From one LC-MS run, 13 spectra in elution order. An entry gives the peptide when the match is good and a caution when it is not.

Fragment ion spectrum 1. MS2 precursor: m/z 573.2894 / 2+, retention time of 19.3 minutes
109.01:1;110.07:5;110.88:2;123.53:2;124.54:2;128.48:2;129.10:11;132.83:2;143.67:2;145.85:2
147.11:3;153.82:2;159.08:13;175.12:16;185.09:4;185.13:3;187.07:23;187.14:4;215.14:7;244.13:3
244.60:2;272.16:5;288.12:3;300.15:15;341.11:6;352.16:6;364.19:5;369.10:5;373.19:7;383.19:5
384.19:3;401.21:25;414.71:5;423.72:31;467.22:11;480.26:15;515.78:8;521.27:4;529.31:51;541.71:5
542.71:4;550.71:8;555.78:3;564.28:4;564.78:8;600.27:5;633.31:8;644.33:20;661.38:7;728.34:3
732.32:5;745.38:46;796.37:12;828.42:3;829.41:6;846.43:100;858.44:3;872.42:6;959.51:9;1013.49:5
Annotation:
159.08	a2
175.12	y1
185.13	internal AI
187.07	b2
187.14	internal IT-28
215.14	internal IT
244.13	internal DK
272.16	a3
300.15	b3
383.19	b4-18
384.19	y3-17
401.21	y3
414.71	y7-18^2+
423.72	y7^2+
480.26	y8^2+
515.78	y9^2+
529.31	y4
564.28	prec-18^2+
644.33	y5
728.34	b7-17
828.42	y7-18
846.43	y7
959.51	y8
Assignment: DAITTDKPER [firm]

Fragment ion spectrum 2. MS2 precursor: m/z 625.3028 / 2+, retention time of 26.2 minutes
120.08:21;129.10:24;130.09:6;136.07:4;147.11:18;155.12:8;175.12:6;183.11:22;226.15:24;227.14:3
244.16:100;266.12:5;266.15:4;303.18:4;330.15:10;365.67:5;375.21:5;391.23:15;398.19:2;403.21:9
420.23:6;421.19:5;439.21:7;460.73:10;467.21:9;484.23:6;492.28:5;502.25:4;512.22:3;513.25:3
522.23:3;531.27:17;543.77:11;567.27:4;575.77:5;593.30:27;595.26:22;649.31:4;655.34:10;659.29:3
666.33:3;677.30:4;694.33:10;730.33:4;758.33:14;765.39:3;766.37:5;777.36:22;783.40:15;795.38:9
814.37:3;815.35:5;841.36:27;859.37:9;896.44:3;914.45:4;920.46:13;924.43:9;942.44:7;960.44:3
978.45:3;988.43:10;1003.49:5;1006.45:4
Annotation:
120.08	immonium F
129.10	y1-18
130.09	y1-17
136.07	immonium Y
147.11	y1
155.12	a2
183.11	b2
226.15	y2-18
227.14	y2-17
244.16	y2
266.12	internal HQ
266.15	b3-64
330.15	b3
391.23	y3
403.21	b4-64
421.19	b7-18^2+
439.21	a4
460.73	y7^2+
467.21	b4
492.28	y4
531.27	b5-64
567.27	a5
593.30	prec-64^2+
595.26	b5
655.34	y5
694.33	b6-64
730.33	a6
758.33	b6
765.39	y6-18
766.37	y6-17
783.40	y6
795.38	b7-64
841.36	b7-18
859.37	b7
920.46	y7
942.44	b8-64
978.45	a8
988.43	b8-18
1003.49	y8-64
1006.45	b8
Assignment: (+26)-VGM(ox)HQYTFPK [tentative]

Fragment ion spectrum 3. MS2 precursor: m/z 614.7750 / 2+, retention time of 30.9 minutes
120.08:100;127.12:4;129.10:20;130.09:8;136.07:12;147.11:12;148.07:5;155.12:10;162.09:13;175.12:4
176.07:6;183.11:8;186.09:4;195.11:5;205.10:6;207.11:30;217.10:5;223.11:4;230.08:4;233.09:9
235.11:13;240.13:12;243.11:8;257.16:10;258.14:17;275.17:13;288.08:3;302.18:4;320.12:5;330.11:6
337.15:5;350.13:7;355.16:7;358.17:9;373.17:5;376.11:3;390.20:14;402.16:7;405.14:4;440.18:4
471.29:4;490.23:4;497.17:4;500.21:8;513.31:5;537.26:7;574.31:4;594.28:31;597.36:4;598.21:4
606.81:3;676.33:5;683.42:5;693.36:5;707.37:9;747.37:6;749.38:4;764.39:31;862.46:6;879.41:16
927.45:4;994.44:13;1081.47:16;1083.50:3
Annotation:
120.08	immonium F
129.10	y1-18
130.09	y1-17
147.11	y1
205.10	internal GF
207.11	a2
217.10	b2-18
235.11	b2
257.16	y2-18
258.14	y2-17
275.17	y2
288.08	internal DN(deam)G
320.12	internal GFD
350.13	b3
373.17	y3-17
390.20	y3
537.26	y4
594.28	y5
707.37	y6
747.37	y7-17
764.39	y7
879.41	y8
994.44	y9
1081.47	y10
Assignment: FSDN(deam)GIGFDQK [firm]

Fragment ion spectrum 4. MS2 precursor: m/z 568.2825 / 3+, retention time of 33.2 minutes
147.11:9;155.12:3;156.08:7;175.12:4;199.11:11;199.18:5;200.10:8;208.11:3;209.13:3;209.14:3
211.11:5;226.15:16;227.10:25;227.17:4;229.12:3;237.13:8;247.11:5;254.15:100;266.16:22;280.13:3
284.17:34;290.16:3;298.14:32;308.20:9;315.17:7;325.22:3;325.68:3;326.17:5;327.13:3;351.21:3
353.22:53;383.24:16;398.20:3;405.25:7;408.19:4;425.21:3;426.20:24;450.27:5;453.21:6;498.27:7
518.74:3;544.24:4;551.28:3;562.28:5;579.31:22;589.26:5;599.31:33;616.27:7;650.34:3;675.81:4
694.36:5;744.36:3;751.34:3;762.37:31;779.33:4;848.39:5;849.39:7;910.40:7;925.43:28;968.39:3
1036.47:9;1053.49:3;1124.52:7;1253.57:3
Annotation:
147.11	y1
199.11	internal PE-28
200.10	internal AQ
209.14	internal VH-28
226.15	a2
227.10	internal PE
237.13	internal VH
254.15	b2
266.16	y2-18
280.13	internal PEA-18
284.17	y2
298.14	internal PEA
325.22	a3
326.17	internal VPE
327.13	internal YY
353.22	b3
383.24	y3
426.20	internal PEAQ
450.27	b4
453.21	internal TDVH
498.27	y4
518.74	y8-17^2+
562.28	prec-18^3+
579.31	b5
589.26	internal PEAQY
599.31	y5
650.34	b6
675.81	y11^2+
744.36	y6-18
762.37	y6
925.43	y7
1036.47	y8-17
1053.49	y8
1124.52	y9
1253.57	y10
Assignment: (+26)-LNVPEAQYYTDVHK [good]

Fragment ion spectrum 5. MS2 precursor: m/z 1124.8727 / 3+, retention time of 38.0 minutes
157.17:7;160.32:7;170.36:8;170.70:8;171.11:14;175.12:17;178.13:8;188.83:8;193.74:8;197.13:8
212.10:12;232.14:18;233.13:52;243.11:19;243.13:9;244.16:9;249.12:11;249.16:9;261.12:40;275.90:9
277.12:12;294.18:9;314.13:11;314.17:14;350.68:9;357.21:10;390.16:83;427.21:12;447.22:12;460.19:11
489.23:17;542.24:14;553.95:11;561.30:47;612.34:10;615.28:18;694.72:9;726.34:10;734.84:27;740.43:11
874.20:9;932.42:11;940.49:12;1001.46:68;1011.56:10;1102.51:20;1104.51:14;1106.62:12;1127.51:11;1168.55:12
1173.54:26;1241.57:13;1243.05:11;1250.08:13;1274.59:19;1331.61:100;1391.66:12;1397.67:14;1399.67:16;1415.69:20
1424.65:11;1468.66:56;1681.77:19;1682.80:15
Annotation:
171.11	internal GL
175.12	y1
212.10	internal PN
232.14	y2
233.13	a2
243.11	b2-18
243.13	internal EI
249.12	internal FE-28
261.12	b2
277.12	internal FE
314.13	internal PSE
357.21	internal VSGL
390.16	b3
427.21	internal PSEI
489.23	b4
542.24	internal PSEID
561.30	y5
615.28	b6-18
734.84	y14^2+
1001.46	y9
1102.51	y10
1173.54	y11
1241.57	y23-17^2+
1250.08	y23^2+
1274.59	y12
1331.61	y13
1397.67	b13-18
1415.69	b13
1468.66	y14
1681.77	y16
Assignment: (ac)-AFEVSGLKPSEIDYINVHGTATPNNDLSEGR [good]

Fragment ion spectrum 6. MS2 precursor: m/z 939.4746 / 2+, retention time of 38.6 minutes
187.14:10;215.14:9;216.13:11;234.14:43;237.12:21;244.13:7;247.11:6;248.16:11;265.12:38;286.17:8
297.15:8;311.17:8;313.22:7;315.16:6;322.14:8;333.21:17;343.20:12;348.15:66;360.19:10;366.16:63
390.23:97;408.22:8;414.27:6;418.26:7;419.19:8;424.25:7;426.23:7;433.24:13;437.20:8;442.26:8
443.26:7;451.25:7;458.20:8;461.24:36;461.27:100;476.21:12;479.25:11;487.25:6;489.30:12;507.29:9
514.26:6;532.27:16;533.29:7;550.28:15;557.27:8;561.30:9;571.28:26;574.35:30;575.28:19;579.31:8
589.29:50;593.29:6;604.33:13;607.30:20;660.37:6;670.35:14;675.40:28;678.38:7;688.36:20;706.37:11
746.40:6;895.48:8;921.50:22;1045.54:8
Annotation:
248.16	y2
418.26	y4
489.30	y5
593.29	b11-18^2+
604.33	y6
746.40	y8
1045.54	y11
Assignment: M(ox)N(deam)KSELIDAIAADAGITK [tentative]

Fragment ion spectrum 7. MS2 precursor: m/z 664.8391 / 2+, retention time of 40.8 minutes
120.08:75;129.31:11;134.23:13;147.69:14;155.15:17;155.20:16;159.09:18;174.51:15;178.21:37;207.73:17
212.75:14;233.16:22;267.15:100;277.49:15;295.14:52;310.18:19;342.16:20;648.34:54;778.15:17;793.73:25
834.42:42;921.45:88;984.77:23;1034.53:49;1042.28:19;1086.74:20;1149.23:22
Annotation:
120.08	immonium F
159.09	immonium W
267.15	a2
295.14	b2
648.34	y5
834.42	y6
921.45	y7
1034.53	y8
Assignment: FFISWATVW(ox)R [speculative]

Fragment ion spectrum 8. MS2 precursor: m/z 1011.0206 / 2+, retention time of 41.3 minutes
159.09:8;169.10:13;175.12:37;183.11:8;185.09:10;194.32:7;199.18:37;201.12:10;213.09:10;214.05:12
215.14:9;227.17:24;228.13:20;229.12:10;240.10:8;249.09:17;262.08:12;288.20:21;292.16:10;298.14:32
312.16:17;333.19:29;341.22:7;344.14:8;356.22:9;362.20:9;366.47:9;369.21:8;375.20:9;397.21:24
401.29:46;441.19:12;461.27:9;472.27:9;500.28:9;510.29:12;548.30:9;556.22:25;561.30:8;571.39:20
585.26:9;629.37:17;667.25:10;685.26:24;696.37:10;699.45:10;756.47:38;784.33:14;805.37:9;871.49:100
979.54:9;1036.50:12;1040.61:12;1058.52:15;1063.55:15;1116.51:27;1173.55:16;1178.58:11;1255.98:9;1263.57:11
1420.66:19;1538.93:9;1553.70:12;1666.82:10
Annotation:
175.12	y1
228.13	b3
341.22	b4
629.37	y5
1063.55	y9
1178.58	y10
1420.66	y12
Assignment: GAVIFINQDM(diox)TAVNLLNR [tentative]

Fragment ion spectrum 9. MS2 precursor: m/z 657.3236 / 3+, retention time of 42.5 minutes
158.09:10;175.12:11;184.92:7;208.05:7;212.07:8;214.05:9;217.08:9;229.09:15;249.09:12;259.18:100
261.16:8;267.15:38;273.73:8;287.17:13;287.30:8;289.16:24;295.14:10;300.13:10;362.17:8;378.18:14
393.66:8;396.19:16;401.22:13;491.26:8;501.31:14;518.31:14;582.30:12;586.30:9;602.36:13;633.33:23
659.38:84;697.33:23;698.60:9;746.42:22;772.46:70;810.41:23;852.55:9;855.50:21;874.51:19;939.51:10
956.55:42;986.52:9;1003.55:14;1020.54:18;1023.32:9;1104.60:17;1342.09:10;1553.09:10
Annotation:
158.09	y1-17
175.12	y1
259.18	a2
287.17	b2
300.13	internal NNA
401.22	b3
518.31	y4-64
582.30	y4
586.30	b5
633.33	y5-64
697.33	y5
746.42	y6-64
810.41	y6
874.51	y7-64
1003.55	y8-64
1104.60	y9-64
Assignment: (+26)-FLNNASETEKIDLM(ox)FR [tentative]

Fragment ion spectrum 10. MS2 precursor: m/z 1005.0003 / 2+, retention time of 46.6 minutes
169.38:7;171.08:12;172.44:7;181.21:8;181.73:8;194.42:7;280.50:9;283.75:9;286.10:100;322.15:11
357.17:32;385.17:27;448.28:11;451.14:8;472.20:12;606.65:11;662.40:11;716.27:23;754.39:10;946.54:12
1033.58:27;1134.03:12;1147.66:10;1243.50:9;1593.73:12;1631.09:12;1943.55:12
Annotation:
171.08	b2
286.10	b3
357.17	a4
385.17	b4
448.28	y4
472.20	b5
662.40	y6
716.27	b7
946.54	y9
1033.58	y10
Assignment: (+26)-SGDVSEDFLSNGLTLTSLK [good]

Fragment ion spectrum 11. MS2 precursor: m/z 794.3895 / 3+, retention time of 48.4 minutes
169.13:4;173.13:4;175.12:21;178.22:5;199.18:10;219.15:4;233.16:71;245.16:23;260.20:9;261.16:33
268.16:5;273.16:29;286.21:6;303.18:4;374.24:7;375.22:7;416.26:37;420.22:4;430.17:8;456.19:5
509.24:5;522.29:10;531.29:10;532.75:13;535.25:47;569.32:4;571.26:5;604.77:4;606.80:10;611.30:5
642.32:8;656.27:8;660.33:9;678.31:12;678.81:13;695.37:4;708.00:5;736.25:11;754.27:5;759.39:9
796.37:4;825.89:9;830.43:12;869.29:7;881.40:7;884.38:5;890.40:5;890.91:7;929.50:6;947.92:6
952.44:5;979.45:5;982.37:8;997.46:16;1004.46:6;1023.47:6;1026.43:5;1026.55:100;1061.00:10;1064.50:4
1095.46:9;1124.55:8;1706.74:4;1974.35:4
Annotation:
175.12	y1
233.16	a2
261.16	b2
268.16	internal PVA
303.18	y2
374.24	b3
416.26	y3
531.29	y4
611.30	internal PVAVED
642.32	y5-18
660.33	y5
759.39	y6
825.89	y15^2+
830.43	y7
881.40	y16-18^2+
890.40	y16^2+
890.91	y16^2+ M+1
929.50	y8
947.92	y17^2+
1004.46	y18^2+
1026.55	y9
1061.00	y19^2+
Assignment: FILLDEPFAGVDPVAVEDIQR with a calcium ion in place of two protons (+37.947 Da) (unlocalised) [good]

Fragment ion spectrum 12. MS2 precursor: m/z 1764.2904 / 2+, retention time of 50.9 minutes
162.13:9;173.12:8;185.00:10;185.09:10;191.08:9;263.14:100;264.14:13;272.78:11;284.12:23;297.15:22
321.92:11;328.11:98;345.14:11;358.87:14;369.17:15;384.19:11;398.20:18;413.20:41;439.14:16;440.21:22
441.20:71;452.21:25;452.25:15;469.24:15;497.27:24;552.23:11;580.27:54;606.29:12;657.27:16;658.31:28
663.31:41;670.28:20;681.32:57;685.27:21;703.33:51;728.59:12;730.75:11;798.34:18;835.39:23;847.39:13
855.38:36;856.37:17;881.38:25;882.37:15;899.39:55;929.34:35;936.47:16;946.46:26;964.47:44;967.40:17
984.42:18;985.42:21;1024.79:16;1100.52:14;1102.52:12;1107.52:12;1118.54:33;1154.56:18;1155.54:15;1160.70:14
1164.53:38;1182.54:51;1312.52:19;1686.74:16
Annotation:
191.08	a2
263.14	y2
284.12	internal PEG
297.15	internal PAQ
328.11	internal PDD
369.17	internal PAAE
384.19	internal PATN
398.20	internal PAQT
440.21	internal PAAEA
441.20	internal PDDL
452.21	internal PEGPA
452.25	internal PSVPA
497.27	internal PATNL
580.27	internal PEGPAQ
606.29	b7-64
670.28	b7
703.33	y6
798.34	b8
835.39	b9-64
881.38	b9-18
899.39	b9
1118.54	b12-64
1164.53	b12-18
1182.54	b12
1686.74	y15
Assignment: M(ox)APEGPAQTPSVPAAEAFAPATNLNEDEPDDLPF at M+2 [speculative]; or MAP(ox)EGPAQTPSVPAAEAFAPATNLNEDEPDDLPF at M+2 [speculative]; or MAPEGP(ox)AQTPSVPAAEAFAPATNLNEDEPDDLPF at M+2 [speculative]
The site of the modification is ambiguous.

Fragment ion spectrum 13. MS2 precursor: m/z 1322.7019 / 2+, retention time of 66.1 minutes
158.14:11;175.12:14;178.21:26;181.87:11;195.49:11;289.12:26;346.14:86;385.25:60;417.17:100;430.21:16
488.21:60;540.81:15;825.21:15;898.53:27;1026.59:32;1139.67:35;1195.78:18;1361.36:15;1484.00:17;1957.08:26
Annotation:
175.12	y1
289.12	b2
346.14	b3
385.25	y3
417.17	b4
430.21	internal PFNA
488.21	b5
898.53	y8
1026.59	y9
1139.67	y10
1957.08	y17
Assignment: (+26)-DFGAALSPFNAFQIIQGLETLPIR [tentative]

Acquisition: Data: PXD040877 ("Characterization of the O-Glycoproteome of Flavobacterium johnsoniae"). Organism: Flavobacterium johnsoniae UW101. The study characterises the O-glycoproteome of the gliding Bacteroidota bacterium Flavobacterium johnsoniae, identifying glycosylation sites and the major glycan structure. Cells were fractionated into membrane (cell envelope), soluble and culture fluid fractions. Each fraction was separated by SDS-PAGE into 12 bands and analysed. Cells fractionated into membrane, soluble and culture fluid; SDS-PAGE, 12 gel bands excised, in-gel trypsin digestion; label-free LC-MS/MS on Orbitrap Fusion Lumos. Proteolysis: trypsin. Acquisition was done on Orbitrap Fusion Lumos.